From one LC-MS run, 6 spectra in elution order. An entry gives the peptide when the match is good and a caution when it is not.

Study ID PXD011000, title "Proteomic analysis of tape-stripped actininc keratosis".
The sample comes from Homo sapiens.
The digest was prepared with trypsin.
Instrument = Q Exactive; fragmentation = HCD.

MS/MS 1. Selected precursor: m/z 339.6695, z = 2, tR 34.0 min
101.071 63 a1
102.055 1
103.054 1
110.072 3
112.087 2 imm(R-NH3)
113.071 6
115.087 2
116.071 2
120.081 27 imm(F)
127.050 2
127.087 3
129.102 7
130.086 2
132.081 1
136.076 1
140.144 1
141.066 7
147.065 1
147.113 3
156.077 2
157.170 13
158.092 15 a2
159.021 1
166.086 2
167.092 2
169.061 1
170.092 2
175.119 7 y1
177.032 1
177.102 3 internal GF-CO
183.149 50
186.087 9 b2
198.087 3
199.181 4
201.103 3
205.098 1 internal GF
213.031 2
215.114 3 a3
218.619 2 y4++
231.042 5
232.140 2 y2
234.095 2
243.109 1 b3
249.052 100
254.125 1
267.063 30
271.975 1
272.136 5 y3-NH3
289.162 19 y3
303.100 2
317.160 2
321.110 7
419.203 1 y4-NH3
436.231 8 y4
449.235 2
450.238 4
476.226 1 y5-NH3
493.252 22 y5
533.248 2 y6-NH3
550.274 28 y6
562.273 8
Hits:
* (+57.02)-AGGFGGR (90%)
Elemental formula: C28H43N11O9

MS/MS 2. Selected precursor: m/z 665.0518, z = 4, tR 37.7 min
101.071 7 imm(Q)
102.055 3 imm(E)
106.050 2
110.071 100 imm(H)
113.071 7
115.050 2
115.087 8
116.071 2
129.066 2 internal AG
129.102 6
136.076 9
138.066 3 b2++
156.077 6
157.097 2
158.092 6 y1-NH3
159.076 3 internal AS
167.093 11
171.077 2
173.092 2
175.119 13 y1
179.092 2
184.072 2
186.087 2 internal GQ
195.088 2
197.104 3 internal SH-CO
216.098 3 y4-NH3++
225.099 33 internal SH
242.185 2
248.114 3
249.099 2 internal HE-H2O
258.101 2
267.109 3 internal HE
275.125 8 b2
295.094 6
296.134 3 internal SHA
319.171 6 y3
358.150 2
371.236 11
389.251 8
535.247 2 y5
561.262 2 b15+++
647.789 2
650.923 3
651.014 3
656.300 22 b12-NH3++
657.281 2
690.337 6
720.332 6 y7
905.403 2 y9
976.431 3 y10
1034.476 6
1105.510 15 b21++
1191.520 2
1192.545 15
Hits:
* HHEASSHADISRHSQ(+0.98)AGQGQSEGSR (60%)
* HHEASSHADISRHSQAGQGQSEGSR picked at isotope +1 (20%)
A deamidated peptide is hard to tell from a heavier isotope of the unmodified one.

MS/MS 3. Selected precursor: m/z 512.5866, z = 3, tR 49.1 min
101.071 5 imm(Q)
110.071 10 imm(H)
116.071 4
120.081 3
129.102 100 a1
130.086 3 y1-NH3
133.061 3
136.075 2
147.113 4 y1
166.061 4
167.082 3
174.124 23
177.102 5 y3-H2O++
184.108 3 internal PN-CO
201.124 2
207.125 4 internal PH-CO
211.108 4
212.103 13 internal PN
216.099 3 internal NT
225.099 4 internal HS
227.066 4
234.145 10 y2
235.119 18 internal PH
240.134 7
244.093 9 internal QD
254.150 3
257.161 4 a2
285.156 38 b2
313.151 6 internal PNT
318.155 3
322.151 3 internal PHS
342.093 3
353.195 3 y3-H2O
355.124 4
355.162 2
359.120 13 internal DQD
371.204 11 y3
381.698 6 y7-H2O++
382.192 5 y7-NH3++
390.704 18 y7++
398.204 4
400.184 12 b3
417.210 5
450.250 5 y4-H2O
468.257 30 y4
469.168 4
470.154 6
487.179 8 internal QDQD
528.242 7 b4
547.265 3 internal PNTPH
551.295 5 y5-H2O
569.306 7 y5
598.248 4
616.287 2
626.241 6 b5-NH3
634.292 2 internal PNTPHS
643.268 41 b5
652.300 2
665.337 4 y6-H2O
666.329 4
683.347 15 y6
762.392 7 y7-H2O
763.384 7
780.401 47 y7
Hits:
* (+57.02)-VQDQDLPNTPHSK (75%)

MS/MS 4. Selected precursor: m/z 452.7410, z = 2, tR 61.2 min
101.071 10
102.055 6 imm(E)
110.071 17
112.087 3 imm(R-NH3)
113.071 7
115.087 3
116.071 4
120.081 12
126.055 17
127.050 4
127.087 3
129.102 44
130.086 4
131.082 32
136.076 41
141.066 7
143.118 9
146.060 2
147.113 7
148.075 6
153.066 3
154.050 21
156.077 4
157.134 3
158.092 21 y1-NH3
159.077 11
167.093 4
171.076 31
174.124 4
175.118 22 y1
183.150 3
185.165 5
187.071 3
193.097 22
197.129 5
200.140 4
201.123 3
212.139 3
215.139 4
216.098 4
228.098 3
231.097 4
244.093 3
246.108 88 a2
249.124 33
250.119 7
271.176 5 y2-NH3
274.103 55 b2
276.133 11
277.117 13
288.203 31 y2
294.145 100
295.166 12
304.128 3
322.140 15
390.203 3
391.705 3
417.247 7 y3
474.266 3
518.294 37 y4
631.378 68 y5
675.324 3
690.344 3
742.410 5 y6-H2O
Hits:
* (+57.02)-SEITELR (75%)

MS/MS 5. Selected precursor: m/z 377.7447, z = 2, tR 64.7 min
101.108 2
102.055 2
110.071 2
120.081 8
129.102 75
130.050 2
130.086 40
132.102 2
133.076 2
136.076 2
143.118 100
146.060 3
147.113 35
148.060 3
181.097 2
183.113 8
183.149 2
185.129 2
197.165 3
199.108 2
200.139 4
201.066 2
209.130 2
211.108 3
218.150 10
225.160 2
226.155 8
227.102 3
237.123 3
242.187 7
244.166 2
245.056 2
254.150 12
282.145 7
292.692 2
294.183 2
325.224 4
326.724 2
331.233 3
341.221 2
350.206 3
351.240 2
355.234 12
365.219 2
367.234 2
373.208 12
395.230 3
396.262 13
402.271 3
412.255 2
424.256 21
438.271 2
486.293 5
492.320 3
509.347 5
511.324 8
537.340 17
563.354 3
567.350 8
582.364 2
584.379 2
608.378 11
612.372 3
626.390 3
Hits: no peptide assigned

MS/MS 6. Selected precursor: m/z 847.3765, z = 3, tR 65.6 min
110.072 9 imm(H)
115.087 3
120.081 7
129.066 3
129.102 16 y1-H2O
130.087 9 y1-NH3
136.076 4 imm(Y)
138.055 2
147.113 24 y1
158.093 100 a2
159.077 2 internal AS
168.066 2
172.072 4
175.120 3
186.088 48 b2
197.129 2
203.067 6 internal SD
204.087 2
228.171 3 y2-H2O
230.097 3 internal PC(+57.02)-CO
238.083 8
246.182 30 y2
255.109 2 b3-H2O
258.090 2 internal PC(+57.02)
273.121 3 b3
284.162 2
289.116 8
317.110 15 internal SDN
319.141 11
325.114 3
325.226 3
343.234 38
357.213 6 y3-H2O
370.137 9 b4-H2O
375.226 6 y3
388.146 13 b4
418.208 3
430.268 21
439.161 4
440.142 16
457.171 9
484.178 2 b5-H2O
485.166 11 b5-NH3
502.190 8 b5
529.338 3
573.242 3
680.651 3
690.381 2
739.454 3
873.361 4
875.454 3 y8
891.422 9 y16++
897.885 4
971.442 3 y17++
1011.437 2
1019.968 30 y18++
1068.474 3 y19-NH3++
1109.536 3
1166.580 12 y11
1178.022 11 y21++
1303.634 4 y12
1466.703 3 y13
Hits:
* (+57.02)-GASDNPC(+57.02)SEVYHGPHANSEVEVK (70%)